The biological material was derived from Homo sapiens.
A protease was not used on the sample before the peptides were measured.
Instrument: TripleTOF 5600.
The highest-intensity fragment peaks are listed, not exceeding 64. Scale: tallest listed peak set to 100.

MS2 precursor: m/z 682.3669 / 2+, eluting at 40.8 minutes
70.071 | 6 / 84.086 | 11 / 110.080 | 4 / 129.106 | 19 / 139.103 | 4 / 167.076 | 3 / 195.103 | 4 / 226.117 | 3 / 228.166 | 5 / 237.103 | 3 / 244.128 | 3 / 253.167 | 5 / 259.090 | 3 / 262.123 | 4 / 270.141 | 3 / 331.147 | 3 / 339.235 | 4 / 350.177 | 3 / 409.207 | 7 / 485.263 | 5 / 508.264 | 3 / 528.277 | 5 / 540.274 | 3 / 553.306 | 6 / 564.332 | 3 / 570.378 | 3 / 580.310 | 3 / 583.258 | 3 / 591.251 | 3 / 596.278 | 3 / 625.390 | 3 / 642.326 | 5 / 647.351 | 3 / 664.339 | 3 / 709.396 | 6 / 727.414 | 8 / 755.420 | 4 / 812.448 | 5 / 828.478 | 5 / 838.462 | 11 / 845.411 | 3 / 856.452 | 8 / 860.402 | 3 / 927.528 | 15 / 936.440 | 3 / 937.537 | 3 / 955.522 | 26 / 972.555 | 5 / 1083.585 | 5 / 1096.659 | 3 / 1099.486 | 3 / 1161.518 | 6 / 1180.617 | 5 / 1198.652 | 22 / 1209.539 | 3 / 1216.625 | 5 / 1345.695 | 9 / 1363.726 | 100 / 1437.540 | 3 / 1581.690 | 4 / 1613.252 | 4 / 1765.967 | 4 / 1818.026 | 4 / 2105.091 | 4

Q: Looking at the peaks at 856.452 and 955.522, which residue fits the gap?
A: The residue mass of valine (V) is 99.068, which matches the gap of 99.070.

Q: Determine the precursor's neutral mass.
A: A neutral mass of 1362.719 Da follows from (m/z − 1.00728) × 2.

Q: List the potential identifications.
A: EEIRNLTVKDF (99%)

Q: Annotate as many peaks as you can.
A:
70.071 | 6 [?] / 84.086 | 11 [?] / 110.080 | 4 [?] / 129.106 | 19 [?] / 139.103 | 4 [?] / 167.076 | 3 [?] / 195.103 | 4 [?] / 226.117 | 3 [?] / 228.166 | 5 [?] / 237.103 | 3 [?] / 244.128 | 3 [?] / 253.167 | 5 [?] / 259.090 | 3 [b2+] / 262.123 | 4 [?] / 270.141 | 3 [?] / 331.147 | 3 [?] / 339.235 | 4 [?] / 350.177 | 3 [?] / 409.207 | 7 [y3+] / 485.263 | 5 [?] / 508.264 | 3 [?] / 528.277 | 5 [b4+] / 540.274 | 3 [?] / 553.306 | 6 [?] / 564.332 | 3 [?] / 570.378 | 3 [?] / 580.310 | 3 [?] / 583.258 | 3 [?] / 591.251 | 3 [?] / 596.278 | 3 [?] / 625.390 | 3 [?] / 642.326 | 5 [b5+] / 647.351 | 3 [?] / 664.339 | 3 [?] / 709.396 | 6 [?] / 727.414 | 8 [?] / 755.420 | 4 [?] / 812.448 | 5 [?] / 828.478 | 5 [?] / 838.462 | 11 [?] / 845.411 | 3 [?] / 856.452 | 8 [b7+] / 860.402 | 3 [?] / 927.528 | 15 [a8+] / 936.440 | 3 [?] / 937.537 | 3 [?] / 955.522 | 26 [b8+] / 972.555 | 5 [?] / 1083.585 | 5 [?] / 1096.659 | 3 [?] / 1099.486 | 3 [?] / 1161.518 | 6 [?] / 1180.617 | 5 [b10-H2O+] / 1198.652 | 22 [b10+] / 1209.539 | 3 [?] / 1216.625 | 5 [?] / 1345.695 | 9 [?] / 1363.726 | 100 [prec+] / 1437.540 | 3 [?] / 1581.690 | 4 [?] / 1613.252 | 4 [?] / 1765.967 | 4 [?] / 1818.026 | 4 [?] / 2105.091 | 4 [?]

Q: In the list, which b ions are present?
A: b2, b4, b5, b7, b8 and b10.

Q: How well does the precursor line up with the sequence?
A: A theoretical m/z of 682.3644 puts the error at +3.6 ppm.